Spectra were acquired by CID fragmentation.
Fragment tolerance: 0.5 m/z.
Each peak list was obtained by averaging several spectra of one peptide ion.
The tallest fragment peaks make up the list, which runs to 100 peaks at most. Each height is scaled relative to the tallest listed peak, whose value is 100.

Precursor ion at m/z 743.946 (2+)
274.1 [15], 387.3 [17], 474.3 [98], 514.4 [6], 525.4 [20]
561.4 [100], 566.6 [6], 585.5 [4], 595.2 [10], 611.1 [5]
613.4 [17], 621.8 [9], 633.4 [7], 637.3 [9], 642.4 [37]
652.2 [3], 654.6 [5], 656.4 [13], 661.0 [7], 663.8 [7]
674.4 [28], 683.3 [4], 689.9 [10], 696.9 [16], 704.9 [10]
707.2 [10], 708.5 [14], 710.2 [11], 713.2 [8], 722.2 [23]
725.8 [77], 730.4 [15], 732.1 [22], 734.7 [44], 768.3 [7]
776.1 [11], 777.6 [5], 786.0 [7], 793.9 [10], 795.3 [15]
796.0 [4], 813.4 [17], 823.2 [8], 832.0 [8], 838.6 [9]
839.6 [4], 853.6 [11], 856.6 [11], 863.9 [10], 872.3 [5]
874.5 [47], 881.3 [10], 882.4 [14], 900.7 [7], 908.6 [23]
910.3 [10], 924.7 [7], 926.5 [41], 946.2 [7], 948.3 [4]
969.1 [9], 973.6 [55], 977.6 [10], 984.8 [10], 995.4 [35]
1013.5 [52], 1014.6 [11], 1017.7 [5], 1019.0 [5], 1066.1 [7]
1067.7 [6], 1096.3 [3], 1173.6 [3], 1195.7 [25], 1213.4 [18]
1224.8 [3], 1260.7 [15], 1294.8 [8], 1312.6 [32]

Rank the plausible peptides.
LLSSLVEALSSLVR
Match confidence: very high
Could also be: none found

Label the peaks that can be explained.
274.1  y2
387.3  y3
474.3  y4
514.4  b5
561.4  y5
585.5  a6
613.4  b6
656.4  y6-H2O
674.4  y6
734.7  p-H2O(2+)
813.4  b8
874.5  y8
908.6  b9-H2O
926.5  b9
973.6  y9
1013.5  b10
1014.6  b10 13C
1173.6  y11
1195.7  b12-H2O
1260.7  y12
1294.8  b13-H2O

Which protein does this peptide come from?
Origin recognition complex subunit 3 (orc3, Q10067), residues 180 to 193.

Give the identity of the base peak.
For m/z 561.4, the assignment is y5: the last 5 residues (SSLVR), charge 1+.

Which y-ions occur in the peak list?
y2, y3, y4, y5, y6, y8, y9, y11 and y12.